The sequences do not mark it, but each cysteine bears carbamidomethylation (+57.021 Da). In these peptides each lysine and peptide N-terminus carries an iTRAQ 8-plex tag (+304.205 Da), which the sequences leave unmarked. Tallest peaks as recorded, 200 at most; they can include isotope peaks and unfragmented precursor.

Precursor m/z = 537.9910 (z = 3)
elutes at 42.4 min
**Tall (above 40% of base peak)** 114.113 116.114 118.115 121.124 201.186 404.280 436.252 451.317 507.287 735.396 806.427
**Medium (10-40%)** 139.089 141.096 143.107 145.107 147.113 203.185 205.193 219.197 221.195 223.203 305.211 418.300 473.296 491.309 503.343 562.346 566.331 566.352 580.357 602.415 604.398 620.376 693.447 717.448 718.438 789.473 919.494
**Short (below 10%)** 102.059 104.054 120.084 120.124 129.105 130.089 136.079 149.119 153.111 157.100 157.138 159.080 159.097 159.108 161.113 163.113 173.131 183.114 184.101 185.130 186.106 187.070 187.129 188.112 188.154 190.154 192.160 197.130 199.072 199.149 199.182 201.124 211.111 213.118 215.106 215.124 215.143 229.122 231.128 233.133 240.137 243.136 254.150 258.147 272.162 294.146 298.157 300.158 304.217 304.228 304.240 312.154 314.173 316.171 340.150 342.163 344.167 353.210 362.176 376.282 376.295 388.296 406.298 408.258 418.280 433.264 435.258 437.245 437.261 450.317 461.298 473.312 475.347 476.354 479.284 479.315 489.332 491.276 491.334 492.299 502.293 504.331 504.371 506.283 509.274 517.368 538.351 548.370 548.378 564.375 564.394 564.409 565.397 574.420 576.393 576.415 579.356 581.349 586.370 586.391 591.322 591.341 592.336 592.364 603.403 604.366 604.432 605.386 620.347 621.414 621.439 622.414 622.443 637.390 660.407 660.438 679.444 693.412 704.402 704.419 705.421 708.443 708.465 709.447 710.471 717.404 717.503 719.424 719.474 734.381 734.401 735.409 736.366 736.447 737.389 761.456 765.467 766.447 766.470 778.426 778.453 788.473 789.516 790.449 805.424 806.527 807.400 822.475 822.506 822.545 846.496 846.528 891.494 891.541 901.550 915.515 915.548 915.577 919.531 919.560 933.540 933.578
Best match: MALDALLEK
Estimated confidence: 99%
Calculated monoisotopic mass: 1610.9527 Da; Share of listed intensity explained: 37%; Backbone bonds with an ion: 8 of 8; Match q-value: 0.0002; Protein: Poly [ADP-ribose] polymerase (ZC3HAV1, A0ABI7WUT6); Residues: 21-29; Organism: Felis catus; Measured neutral mass: 1610.951 Da; Stretches of unproven order: none
Peaks accounted for: 104.05: imm M, 114.11: reporter, 116.11: reporter, 118.12: reporter, 305.21: cleaved tag, 408.26: a1, 436.25: b1, 451.32: y1, 479.28: a2, 507.29: b2, 562.35: y2-H2O, 580.36: y2, 620.38: b3, 693.45: y3, 717.40: b4-H2O, 735.40: b4, 789.52: y4-NH3, 806.43: b5, 806.53: y4, 919.53: b6

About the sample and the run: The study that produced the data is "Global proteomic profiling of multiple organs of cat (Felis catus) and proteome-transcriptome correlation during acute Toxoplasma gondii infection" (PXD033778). Sample from Felis catus. Sample conditions: time: 7 days post-infection. Protein digestion was performed with trypsin. The experiment used TripleTOF 5600 as its mass spectrometer.